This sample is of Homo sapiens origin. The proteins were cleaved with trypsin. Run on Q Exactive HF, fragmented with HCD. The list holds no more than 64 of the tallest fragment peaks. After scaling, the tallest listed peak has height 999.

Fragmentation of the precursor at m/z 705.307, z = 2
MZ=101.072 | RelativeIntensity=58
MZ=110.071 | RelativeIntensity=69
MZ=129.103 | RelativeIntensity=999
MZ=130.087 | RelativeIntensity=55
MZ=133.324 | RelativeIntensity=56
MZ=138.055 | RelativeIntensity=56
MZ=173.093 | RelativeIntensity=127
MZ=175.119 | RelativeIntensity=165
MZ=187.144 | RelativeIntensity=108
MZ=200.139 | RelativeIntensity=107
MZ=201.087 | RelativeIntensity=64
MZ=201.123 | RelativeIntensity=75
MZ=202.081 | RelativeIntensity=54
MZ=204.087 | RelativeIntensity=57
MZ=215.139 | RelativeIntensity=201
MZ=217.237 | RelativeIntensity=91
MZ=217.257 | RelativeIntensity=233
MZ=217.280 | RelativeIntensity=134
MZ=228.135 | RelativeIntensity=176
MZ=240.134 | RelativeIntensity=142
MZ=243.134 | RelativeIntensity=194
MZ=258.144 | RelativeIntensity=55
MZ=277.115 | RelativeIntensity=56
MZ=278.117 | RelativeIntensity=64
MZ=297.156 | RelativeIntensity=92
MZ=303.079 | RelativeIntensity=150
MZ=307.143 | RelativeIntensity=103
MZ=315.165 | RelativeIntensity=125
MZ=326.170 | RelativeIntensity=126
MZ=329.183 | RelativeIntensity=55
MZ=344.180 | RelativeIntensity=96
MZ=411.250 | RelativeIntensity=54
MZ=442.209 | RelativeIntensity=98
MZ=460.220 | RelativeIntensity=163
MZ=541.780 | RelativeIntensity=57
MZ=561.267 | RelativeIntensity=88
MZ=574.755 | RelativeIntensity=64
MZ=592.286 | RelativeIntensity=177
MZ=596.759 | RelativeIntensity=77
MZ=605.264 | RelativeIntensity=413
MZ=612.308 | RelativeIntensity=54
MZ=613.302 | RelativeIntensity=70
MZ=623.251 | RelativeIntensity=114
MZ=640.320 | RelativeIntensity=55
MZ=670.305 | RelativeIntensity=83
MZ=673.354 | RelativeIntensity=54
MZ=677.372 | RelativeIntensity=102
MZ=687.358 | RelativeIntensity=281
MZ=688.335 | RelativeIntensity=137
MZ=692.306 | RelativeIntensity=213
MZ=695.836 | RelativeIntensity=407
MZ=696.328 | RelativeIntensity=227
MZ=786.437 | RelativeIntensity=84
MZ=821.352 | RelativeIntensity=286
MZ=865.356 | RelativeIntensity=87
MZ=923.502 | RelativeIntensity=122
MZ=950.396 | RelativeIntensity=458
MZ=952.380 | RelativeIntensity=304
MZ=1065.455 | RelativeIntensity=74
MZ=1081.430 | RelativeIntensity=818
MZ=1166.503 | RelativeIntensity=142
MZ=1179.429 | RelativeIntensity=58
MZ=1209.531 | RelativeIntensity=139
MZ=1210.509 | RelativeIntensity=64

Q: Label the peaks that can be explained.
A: 101.072 = imm. Q, 173.093 = a2, 175.119 = y1, 201.087 = b2, 329.183 = b3, 442.209 = b4-H2O, 460.220 = b4, 561.267 = y4, 596.759 = y9-NH3++, 605.264 = y9++, 692.306 = y5, 821.352 = y6, 950.396 = y7, 1081.430 = y8, 1209.531 = y9

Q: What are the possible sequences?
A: AEKMEEMEQER (0.99)
Likely also present: LETLSNQNSDC[+57.0215]K, charge 2, m/z 704.82; its peaks: 243.134 = b2, 307.143 = y2, 344.180 = b3, 623.251 = y5, 865.356 = y7, 952.380 = y8